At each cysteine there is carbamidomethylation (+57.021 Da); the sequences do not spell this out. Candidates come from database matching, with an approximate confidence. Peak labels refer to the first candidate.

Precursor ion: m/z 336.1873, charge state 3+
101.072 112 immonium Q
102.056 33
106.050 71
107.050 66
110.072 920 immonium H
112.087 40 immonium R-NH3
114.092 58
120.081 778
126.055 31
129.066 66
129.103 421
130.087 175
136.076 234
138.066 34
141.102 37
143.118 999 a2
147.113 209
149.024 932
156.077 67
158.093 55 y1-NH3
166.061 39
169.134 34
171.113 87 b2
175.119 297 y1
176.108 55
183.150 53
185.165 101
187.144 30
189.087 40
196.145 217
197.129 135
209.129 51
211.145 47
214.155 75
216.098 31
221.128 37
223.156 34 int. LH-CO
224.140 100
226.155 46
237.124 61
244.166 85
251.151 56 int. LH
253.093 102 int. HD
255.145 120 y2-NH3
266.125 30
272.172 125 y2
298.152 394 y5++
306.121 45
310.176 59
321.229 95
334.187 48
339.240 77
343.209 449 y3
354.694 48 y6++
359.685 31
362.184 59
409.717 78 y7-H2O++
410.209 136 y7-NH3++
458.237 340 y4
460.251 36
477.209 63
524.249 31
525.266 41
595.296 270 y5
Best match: GLQLHDAPR
Reliability: 99%
Other possibilities: -
Formula: C43H71N15O13
Matched intensity: 48%
Bond coverage: 7 of 8
Protein match: C4a anaphylatoxin (LOC100059239, A0A9L0R7H5)
Position in protein: 40-48
Taxon: Equus caballus
Cleavage: one end was not made by the enzyme
Order not shown by the fragments: G1-L2

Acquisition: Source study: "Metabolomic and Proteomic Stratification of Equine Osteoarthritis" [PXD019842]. Sample origin: Equus caballus. The sample: material: synovial fluid; extract: ProteoMiner depleted. For digestion, trypsin was used. Spectrometer: Q Exactive.